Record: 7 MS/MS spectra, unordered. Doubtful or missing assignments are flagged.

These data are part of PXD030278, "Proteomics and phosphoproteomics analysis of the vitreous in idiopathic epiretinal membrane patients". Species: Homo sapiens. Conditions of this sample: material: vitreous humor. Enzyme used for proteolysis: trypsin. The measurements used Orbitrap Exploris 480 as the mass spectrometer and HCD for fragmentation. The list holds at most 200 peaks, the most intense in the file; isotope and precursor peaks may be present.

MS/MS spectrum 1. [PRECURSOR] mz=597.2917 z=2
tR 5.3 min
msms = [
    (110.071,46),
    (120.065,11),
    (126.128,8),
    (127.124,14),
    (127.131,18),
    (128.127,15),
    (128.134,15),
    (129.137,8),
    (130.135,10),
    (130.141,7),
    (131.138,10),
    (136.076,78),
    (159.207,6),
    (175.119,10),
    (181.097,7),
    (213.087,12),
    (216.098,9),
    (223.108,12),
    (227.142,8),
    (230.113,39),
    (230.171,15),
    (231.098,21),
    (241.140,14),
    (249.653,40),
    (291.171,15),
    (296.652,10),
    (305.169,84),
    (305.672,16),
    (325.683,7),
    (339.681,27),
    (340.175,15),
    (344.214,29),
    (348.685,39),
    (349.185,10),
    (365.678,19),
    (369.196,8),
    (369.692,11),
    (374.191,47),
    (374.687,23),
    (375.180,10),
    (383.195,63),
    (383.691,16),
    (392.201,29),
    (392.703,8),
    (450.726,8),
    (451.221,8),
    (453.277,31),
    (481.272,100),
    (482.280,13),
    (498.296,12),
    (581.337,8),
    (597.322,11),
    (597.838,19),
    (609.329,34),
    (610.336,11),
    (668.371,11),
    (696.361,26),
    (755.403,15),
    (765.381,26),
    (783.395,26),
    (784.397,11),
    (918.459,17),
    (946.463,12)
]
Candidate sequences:
* [TMT6plex]-NHQSSYQT (confidence 99%)
Modifications: a TMT 6/10/11-plex tag on the N-terminus; Elemental formula: C47[13C]4H77N14[15N]O18; Protein's organism: Homo sapiens
Assigned peaks:
- 481.272: b2
- 136.076: Y immonium
- 383.195: b5-H2O^2
- 110.071: H immonium
- 348.685: b4^2
- 230.113: y2-H2O
- 609.329: b3
- 453.277: a2
- 392.201: b5^2
- 344.214: b1
- 339.681: b4-H2O^2
- 783.395: b5
- 765.381: b5-H2O
- 696.361: b4
- 231.098: y2-NH3
- 127.131: tag reporter
- 918.459: a6
- 383.691: b5-NH3^2
- 128.127: tag reporter
- 340.175: b4-NH3^2
- 755.403: a5
- 128.134: tag reporter
- 230.171: tag ion
- 127.124: tag reporter
- 482.280: b2 isotope
- 946.463: b6
- 120.065: y1
- 610.336: b3 isotope
- 784.397: b5 isotope
- 668.371: a4
- 349.185: b4^2 isotope
- 130.135: tag reporter
- 131.138: tag reporter
- 216.098: internal QS
- 581.337: a3
- 129.137: tag reporter
- 126.128: tag reporter
- 392.703: b5^2 isotope
- 130.141: tag reporter

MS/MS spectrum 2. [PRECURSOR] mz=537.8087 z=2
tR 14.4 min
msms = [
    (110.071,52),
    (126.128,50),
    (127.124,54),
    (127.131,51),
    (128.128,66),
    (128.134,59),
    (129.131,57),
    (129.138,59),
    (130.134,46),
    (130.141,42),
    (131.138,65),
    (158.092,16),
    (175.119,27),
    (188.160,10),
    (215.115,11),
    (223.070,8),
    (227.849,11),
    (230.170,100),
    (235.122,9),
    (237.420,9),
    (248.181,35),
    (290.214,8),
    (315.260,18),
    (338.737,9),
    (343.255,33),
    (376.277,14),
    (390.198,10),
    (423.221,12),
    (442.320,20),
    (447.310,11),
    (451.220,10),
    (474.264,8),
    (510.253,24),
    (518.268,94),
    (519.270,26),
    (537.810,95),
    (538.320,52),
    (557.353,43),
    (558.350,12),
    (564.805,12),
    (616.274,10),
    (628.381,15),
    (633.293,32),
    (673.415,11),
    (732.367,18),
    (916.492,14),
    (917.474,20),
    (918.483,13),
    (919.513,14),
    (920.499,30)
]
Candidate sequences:
* [TMT6plex]-LVN[Deamidated]AAGSGR (confidence 99%)
Modifications: a TMT 6/10/11-plex tag on the N-terminus and deamidation on N3; Elemental formula: C42[13C]4H80N13[15N]O15; Protein's organism: Homo sapiens
Assigned peaks:
- 230.170: tag ion
- 537.810: precursor^2
- 518.268: y6
- 128.128: tag reporter
- 131.138: tag reporter
- 129.138: tag reporter
- 128.134: tag reporter
- 129.131: tag reporter
- 127.124: tag reporter
- 127.131: tag reporter
- 126.128: tag reporter
- 130.134: tag reporter
- 557.353: b3
- 130.141: tag reporter
- 343.255: b1
- 633.293: y7
- 175.119: y1
- 519.270: y6 isotope
- 442.320: b2
- 315.260: a1
- 732.367: y8
- 158.092: y1-NH3
- 628.381: b4
- 215.115: y2-NH3
- 616.274: y7-NH3

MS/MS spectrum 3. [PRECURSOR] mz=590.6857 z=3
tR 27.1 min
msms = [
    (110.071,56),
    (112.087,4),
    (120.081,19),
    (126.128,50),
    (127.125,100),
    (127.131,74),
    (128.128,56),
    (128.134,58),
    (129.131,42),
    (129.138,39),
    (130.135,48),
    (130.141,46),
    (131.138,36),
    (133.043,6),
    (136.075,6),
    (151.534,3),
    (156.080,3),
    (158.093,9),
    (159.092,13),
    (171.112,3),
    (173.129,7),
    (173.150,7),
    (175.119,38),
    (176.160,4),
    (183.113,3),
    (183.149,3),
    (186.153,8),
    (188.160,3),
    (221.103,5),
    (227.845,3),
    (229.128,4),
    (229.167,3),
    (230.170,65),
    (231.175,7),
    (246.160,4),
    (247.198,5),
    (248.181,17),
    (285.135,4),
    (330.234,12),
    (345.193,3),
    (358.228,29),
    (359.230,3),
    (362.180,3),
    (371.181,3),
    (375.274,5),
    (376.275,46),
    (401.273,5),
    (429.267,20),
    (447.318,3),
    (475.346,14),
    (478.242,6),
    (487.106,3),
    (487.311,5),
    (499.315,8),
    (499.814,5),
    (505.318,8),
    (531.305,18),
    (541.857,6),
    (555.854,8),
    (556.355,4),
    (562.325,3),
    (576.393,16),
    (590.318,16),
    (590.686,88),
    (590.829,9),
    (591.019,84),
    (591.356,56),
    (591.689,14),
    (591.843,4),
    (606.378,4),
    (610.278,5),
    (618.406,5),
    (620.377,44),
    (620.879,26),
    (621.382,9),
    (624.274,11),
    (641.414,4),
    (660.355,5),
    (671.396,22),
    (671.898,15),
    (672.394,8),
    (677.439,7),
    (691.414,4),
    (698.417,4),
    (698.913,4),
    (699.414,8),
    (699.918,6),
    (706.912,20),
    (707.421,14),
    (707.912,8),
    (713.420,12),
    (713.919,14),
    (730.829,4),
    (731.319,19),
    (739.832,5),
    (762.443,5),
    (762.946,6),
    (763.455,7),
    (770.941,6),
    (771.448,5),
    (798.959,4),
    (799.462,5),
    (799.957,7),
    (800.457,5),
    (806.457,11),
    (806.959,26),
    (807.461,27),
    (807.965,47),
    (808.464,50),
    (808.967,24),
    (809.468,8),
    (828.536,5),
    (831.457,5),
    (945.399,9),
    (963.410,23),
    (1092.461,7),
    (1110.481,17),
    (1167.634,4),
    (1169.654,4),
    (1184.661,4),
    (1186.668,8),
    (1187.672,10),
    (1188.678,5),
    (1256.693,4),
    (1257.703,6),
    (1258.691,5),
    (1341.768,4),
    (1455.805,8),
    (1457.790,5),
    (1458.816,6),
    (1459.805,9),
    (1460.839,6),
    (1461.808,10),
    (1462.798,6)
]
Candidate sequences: unidentified

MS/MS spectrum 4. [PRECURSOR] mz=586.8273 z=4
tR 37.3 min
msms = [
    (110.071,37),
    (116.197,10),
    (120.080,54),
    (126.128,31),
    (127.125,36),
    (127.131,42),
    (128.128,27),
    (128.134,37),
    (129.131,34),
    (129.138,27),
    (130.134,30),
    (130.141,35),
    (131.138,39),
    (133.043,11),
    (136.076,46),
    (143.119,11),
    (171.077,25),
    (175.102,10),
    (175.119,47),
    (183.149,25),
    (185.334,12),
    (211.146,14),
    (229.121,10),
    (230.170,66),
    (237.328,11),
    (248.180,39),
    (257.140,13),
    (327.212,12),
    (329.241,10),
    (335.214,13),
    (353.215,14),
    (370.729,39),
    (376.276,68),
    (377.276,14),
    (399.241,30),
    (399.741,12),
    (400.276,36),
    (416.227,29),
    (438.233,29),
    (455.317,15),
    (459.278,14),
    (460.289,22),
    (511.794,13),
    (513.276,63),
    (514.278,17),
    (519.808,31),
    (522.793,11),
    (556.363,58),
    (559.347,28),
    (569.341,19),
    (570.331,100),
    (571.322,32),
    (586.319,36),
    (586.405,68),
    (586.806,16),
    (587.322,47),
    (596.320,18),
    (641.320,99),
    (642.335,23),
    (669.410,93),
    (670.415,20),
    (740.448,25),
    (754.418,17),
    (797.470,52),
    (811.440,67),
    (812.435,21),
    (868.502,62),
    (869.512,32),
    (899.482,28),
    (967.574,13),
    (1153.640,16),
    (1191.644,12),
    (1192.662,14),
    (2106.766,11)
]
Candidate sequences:
* [TMT6plex]-GLP[Oxidation]GVAGAVGEP[Oxidation]GPLGIAGPP[Oxidation]GAR (confidence 65%)
Assigned peaks:
- 669.410: b5
- 811.440: y9
- 230.170: tag ion
- 513.276: y5
- 868.502: b8
- 797.470: b7
- 175.119: y1
- 127.131: tag reporter
- 131.138: tag reporter
- 128.134: tag reporter
- 127.125: tag reporter
- 400.276: b2
- 130.141: tag reporter
- 129.131: tag reporter
- 869.512: b8 isotope
- 126.128: tag reporter
- 130.134: tag reporter
- 416.227: y4
- 438.233: internal P[Oxidation]GPLG
- 129.138: tag reporter
- 128.128: tag reporter
- 740.448: b6
- 670.415: b5 isotope
- 596.320: y13^2
- 754.418: y8
- 514.278: y5 isotope
- 1153.640: b11
- 257.140: y5^2
- 967.574: b9
- 1191.644: y13

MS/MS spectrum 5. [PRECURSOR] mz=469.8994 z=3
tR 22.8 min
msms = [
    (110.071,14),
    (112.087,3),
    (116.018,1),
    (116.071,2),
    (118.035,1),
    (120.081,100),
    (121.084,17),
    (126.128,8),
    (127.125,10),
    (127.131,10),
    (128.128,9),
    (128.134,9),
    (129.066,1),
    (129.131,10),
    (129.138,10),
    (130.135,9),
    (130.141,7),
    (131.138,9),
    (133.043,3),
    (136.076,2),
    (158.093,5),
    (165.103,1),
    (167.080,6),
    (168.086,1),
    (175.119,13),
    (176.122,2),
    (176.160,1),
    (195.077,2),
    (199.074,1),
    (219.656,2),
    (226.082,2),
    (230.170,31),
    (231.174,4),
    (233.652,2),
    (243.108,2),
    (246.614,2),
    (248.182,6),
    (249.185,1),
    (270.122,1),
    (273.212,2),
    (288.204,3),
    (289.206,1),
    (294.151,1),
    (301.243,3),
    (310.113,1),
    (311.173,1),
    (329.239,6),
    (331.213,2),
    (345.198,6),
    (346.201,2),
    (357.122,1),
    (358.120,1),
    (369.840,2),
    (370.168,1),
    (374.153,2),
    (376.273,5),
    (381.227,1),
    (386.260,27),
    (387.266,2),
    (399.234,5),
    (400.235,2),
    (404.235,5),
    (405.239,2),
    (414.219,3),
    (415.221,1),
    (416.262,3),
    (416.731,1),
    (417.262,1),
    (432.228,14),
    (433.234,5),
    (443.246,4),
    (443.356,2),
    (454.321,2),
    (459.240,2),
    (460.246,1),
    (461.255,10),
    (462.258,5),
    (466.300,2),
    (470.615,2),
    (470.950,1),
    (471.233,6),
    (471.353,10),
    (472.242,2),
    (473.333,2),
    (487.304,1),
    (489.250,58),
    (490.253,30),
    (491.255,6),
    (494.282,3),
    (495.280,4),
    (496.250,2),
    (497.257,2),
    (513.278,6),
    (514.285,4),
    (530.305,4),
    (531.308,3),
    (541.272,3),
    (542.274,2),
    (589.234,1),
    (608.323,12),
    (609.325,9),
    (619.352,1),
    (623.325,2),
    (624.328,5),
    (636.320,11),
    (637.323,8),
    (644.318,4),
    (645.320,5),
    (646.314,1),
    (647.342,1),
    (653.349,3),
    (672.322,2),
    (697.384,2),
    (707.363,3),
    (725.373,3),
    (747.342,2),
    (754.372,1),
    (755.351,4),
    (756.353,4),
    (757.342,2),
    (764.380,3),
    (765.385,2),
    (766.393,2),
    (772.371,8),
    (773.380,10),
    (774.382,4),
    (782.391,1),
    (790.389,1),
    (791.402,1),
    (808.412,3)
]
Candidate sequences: unidentified

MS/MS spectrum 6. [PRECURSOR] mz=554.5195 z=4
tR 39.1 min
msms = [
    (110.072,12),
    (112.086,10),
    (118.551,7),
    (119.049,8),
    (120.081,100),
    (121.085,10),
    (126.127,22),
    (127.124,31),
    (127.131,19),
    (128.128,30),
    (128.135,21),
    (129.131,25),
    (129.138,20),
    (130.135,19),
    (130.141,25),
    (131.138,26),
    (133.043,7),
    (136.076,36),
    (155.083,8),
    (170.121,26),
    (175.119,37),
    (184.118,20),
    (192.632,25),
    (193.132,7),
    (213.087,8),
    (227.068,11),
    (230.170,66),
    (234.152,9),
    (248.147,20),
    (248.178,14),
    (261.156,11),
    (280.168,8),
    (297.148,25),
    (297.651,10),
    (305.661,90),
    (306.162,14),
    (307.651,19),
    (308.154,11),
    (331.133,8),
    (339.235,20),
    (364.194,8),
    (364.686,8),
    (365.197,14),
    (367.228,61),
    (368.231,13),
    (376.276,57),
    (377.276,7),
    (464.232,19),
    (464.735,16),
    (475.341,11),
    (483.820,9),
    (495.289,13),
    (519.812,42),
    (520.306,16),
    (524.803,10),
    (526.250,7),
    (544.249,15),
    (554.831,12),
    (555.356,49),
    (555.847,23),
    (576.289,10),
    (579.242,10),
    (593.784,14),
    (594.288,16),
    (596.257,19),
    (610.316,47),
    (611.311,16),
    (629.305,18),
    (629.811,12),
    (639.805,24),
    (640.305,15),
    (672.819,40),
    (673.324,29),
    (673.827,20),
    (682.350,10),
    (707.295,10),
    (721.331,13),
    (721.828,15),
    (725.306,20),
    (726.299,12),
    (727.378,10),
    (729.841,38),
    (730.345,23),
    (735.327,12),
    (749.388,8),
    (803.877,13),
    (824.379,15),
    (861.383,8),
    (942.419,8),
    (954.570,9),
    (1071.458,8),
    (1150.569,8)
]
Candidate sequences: unknown

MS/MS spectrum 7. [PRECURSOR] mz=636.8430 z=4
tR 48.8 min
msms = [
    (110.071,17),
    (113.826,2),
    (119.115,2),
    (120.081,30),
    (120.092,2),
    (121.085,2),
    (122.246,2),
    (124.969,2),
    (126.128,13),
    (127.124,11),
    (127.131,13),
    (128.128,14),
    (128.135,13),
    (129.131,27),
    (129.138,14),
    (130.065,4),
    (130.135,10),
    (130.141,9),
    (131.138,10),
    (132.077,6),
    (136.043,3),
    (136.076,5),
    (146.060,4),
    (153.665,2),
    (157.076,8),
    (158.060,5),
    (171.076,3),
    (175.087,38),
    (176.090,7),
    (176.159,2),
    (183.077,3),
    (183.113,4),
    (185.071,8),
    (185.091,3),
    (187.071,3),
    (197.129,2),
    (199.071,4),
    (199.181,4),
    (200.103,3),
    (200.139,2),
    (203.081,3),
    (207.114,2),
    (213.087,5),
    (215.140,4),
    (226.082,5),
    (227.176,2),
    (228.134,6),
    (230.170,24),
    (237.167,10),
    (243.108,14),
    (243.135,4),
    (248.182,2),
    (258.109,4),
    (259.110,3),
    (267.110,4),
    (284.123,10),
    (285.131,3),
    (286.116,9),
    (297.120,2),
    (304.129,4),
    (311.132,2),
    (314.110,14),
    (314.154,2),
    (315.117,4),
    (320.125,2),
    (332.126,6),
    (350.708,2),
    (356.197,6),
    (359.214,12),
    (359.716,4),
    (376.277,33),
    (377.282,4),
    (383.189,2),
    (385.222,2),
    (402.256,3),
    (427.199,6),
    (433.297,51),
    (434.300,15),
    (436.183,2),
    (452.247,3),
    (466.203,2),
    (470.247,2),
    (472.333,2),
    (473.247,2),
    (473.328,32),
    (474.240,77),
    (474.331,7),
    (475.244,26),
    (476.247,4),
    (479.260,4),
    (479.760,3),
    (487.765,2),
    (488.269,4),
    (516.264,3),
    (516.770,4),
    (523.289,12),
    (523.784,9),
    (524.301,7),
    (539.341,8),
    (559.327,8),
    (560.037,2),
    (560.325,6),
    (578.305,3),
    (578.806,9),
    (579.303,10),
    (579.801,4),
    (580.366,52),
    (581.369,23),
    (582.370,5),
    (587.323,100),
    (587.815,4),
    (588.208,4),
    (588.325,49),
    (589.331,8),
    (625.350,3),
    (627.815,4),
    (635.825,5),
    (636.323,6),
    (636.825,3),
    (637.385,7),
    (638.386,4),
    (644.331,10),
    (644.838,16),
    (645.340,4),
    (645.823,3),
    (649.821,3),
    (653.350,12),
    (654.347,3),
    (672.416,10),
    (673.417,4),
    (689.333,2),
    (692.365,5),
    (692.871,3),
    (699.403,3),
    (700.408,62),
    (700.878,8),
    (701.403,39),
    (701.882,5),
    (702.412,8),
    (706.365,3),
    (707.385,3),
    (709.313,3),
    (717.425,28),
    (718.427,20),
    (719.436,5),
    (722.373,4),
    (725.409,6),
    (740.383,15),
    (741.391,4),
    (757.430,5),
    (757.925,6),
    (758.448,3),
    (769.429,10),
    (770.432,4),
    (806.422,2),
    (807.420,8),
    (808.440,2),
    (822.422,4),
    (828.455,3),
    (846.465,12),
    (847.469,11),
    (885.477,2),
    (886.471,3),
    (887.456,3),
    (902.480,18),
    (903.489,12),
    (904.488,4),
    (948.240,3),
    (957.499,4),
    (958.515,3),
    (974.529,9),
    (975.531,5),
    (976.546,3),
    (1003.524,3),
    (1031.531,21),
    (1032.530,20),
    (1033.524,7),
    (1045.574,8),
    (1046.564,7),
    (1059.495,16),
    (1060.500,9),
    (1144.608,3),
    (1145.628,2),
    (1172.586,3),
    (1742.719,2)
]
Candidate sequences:
* [TMT6plex]-EDLIW[Oxidation]ELLNQAQEHFGK[TMT6plex] (confidence 75%)
Assigned peaks:
- 587.323: b3
- 474.240: b2
- 700.408: b4
- 580.366: y3
- 433.297: y2
- 588.325: b3 isotope
- 376.277: y1
- 120.081: F immonium
- 717.425: y4
- 129.131: tag reporter
- 475.244: b2 isotope
- 230.170: tag ion
- 581.369: y3 isotope
- 1031.531: b6
- 718.427: y4 isotope
- 1032.530: b6 isotope
- 902.480: b5
- 110.071: H immonium
- 434.300: y2 isotope
- 128.128: tag reporter
- 129.138: tag reporter
- 243.108: internal NQ
- 128.135: tag reporter
- 126.128: tag reporter
- 127.131: tag reporter
- 846.465: y5
- 523.289: y7^2
- 653.350: y14^3
- 903.489: b5 isotope
- 359.214: b1
- 847.469: y5 isotope
- 127.124: tag reporter
- 579.303: y8-NH3^2 isotope
- 130.135: tag reporter
- 131.138: tag reporter
- 672.416: a4
- 644.331: y9^2
- 130.141: tag reporter
- 974.529: y6
- 578.806: y8-NH3^2
- 559.327: a3
- 1045.574: y7
- 700.878: y10^2
- 589.331: b3 2nd isotope
- 1033.524: b6 2nd isotope
- 332.126: internal W[Oxidation]E
- 560.325: a3 isotope
- 228.134: internal LN
- 757.925: y11^2 isotope
- 692.365: y10-NH3^2
- 719.436: y4 2nd isotope
- 757.430: y11^2
- 582.370: y3 2nd isotope
- 975.531: y6 isotope
- 199.181: internal LI-CO
- 476.247: b2 2nd isotope
- 904.488: b5 2nd isotope
- 215.140: internal EL-CO
- 957.499: y6-NH3
- 258.109: internal QE
- 304.129: internal W[Oxidation]E-CO
- 479.260: y6-NH3^2
- 579.801: y8-NH3^2 2nd isotope
- 673.417: a4 isotope
- 243.135: internal EL
- 267.110: internal EH
- 377.282: y1 isotope
- 1003.524: a6
- 828.455: y5-H2O
- 479.760: y6-NH3^2 isotope
- 1144.608: b7
- 200.103: internal QA
- 578.305: y8-H2O^2
- 692.871: y10-NH3^2 isotope
- 350.708: y4-NH3^2
- 466.203: internal AQEH
- 121.085: F immonium isotope
- 487.765: y6^2
- 227.176: internal LI
- 200.139: internal LN-CO